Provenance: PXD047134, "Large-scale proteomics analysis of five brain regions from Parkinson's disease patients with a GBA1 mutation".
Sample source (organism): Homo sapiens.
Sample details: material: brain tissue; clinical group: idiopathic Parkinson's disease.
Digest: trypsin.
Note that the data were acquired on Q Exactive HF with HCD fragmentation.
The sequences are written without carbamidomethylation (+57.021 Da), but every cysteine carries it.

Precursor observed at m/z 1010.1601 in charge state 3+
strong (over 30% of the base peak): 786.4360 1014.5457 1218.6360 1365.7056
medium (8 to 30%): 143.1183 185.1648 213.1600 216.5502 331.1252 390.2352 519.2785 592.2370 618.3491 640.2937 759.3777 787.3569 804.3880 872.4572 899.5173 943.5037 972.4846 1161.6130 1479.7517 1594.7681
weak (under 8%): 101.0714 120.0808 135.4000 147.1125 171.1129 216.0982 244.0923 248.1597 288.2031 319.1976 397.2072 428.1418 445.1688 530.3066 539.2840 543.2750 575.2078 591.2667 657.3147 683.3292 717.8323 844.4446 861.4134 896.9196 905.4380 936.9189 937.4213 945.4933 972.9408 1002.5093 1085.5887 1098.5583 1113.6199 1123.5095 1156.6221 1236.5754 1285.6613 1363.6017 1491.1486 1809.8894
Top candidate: SELEDRHQADIASYQEAIQQLDAELR
Confidence: 0.90
PTMs: none; Molecular formula: C127H202N38O48; Calculated monoisotopic mass: 3027.4534 Da; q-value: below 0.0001; Protein: Neurofilament heavy polypeptide (NEFH, P12036); Protein positions: 347-372; Protein's organism: Homo sapiens; Observed mass: 3027.458 Da
Peaks accounted for: 101.0714 imm Q | 288.2031 y2 | 591.2667 b10++ | 683.3292 b12++ | 717.8323 b13-H2O++ | 844.4446 y7 | 936.9189 b16++ | 937.4213 b16++ isotope | 1085.5887 y9 | 1156.6221 y10 | 1285.6613 y11